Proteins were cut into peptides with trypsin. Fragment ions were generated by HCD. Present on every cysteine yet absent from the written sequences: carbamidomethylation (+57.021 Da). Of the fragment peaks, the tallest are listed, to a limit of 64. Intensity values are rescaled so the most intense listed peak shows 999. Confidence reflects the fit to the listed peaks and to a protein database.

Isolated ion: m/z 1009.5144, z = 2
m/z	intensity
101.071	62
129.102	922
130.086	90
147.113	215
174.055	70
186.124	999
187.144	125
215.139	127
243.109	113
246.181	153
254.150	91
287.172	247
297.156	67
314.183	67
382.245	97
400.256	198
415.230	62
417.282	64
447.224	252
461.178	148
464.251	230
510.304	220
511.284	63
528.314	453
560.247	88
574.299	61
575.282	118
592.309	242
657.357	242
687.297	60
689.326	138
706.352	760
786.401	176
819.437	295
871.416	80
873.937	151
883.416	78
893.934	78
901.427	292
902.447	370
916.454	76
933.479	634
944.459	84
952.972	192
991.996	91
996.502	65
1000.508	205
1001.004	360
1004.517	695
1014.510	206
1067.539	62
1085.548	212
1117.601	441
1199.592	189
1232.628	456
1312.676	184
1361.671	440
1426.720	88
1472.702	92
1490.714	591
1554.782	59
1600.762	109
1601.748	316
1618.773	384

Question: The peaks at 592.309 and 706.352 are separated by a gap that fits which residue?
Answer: With a residue mass of 114.043, asparagine (N) matches the gap of 114.043.

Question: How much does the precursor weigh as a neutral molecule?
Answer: The value is 2017.014 Da, the product of (m/z − 1.00728) and 2.

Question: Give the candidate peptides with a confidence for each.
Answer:
- LTGKQEEDLANINQW[Dioxidation]VK, highly likely

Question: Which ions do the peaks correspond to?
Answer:
147.113 → y1
246.181 → y2
464.251 → y3
592.309 → y4
706.352 → y5
819.437 → y6
933.479 → y7
1004.517 → y8
1117.601 → y9
1232.628 → y10
1361.671 → y11
1490.714 → y12
1618.773 → y13
873.937 → y14++
902.447 → y15++
952.972 → y16++
215.139 → b2
400.256 → b4
528.314 → b5
657.357 → b6
786.401 → b7
901.427 → b8
1014.510 → b9
1085.548 → b10
1199.592 → b11
1312.676 → b12
1426.720 → b13
1554.782 → b14
129.102 → y1-H2O
130.086 → y1-NH3
447.224 → y3-NH3
574.299 → y4-H2O
575.282 → y4-NH3
689.326 → y5-NH3
916.454 → y7-NH3
1472.702 → y12-H2O
1600.762 → y13-H2O
1601.748 → y13-NH3
893.934 → y15-NH3++
944.459 → y16-NH3++
254.150 → b3-H2O
382.245 → b4-H2O
510.304 → b5-H2O
511.284 → b5-NH3
883.416 → b8-H2O
996.502 → b9-H2O
1067.539 → b10-H2O
187.144 → a2
1000.508 → parent-H2O++
1001.004 → parent-NH3++
186.124 → int GK
243.109 → int NQ
287.172 → int TGK
314.183 → int GKQ
415.230 → int TGKQ
461.178 → int NQW[Dioxidation]
560.247 → int NQW[Dioxidation]V
101.071 → immonium Q

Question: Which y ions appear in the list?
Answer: y1, y2, y3, y4, y5, y6, y7, y8, y9, y10, y11, y12, y13, y14, y15 and y16.